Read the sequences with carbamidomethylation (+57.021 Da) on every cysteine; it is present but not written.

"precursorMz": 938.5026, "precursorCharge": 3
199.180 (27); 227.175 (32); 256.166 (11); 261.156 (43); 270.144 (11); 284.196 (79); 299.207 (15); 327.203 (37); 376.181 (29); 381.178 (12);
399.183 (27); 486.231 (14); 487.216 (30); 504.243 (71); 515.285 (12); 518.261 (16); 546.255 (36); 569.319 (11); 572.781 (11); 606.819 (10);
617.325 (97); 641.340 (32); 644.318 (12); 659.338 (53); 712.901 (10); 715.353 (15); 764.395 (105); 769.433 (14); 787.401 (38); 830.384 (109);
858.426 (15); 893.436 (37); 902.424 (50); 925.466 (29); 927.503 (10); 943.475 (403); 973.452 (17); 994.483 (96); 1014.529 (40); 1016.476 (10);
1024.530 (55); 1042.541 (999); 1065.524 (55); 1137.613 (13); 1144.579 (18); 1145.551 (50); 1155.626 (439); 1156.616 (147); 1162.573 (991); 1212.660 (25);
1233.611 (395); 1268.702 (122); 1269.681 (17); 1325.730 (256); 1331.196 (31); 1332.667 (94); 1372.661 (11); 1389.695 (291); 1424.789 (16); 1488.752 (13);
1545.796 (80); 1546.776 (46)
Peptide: DGTKLEADLVILGVGVAPATEFLQDNK (prob. 0.99)
Molecular formula: C125H205N31O42
Precursor mass error: +0.0 ppm
Share of listed intensity explained: 91%
Bonds covered: 21 of 26
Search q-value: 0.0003
Observed mass: 2812.486 Da
Order taken from the database: D1-L5, N26-K27
Identified fragments:
mz,ion
1042.541,b10
1162.573,y10
1155.626,b11
943.475,b9
1233.611,y11
1389.695,y13
1325.730,b13
1268.702,b12
830.384,b8
764.395,y6
617.325,y5
994.483,y8
1332.667,y12
1545.796,y15
284.196,internal ILG
504.243,y4
1024.530,b10-H2O
1065.524,y9
659.338,internal PATEFL
1145.551,y10-NH3
261.156,y2
893.436,y7
327.203,internal LGVG
546.255,internal PATEF
227.175,internal IL
487.216,y4-NH3
925.466,b9-H2O
376.181,y3
199.180,internal IL-CO
1144.579,y10-H2O
518.261,internal EFLQ
1424.789,b14
715.353,b7
486.231,y4-H2O
1488.752,y14
1137.613,b11-H2O
644.318,b6
515.285,b5
256.166,internal VGV
569.319,b11-H2O 2+
270.144,internal PAT
1372.661,y13-NH3
572.781,y10-H2O 2+
712.901,b14 2+
927.503,y18-NH3 2+

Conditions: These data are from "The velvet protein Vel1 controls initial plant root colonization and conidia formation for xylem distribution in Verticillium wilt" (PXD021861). Taxonomy: Verticillium dahliae JR2. Mycelium grown 72 h in potato dextrose medium; lysate GFP-Trap pull-down, glycine elution, chloroform-methanol precipitation, RapiGest, trypsin digestion, StageTip cleanup; nanoLC on PepMap C18 50 cm column, Q Exactive HF, HCD, label-free quantification. Sample conditions: strain: JR2; material: mycelium; medium: potato dextrose medium; time: 72 h growth; extract: GFP-Trap affinity pull-down. Digested with trypsin. Measured on Q Exactive HF. Note that fragments of known charge are reported as if singly charged.